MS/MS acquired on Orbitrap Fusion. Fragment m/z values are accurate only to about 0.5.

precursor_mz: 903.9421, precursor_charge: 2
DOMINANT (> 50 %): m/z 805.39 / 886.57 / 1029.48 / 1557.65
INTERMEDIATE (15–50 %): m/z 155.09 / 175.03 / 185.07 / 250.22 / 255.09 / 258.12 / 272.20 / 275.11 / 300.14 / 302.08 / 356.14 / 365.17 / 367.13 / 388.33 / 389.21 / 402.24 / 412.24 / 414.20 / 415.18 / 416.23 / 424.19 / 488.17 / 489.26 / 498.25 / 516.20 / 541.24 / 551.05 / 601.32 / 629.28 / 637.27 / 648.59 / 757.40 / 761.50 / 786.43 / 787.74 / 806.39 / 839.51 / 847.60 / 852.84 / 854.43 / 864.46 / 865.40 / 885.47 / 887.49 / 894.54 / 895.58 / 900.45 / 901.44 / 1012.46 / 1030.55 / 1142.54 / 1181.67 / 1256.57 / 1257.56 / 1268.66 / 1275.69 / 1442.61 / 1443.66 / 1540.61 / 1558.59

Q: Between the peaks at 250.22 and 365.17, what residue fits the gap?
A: A difference of 114.95 is observed; it matches aspartate (D), residue mass 115.03.

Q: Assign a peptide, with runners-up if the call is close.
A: LK(+8.01)DGENLENNMENLR(+10.01)
Assignment confidence: 99%
Next best: none close

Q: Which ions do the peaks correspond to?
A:
185.07,y1
412.24,y3
541.24,y4
786.43,y6
900.45,y7
1029.48,y8
1142.54,y9
1256.57,y10
629.28,y10^2+
1442.61,y12
1557.65,y13
847.60,y14^2+
250.22,b2
365.17,b3
1012.46,y8-NH3
1540.61,y13-NH3
637.27,a6
901.44,y7 isotope
1030.55,y8 isotope
1257.56,y10 isotope
1443.66,y12 isotope
1558.59,y13 isotope

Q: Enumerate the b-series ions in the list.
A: b2 and b3.

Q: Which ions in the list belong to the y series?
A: y1, y3, y4, y6, y7, y8, y9, y10, y12, y13 and y14.

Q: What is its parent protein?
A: Ras GTPase-activating protein 3 (RASA3, Q14644), residues 417 to 431.

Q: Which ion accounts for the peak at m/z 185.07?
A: You are looking at y1 at m/z 185.07, which corresponds to the last residue (R), charge 1+.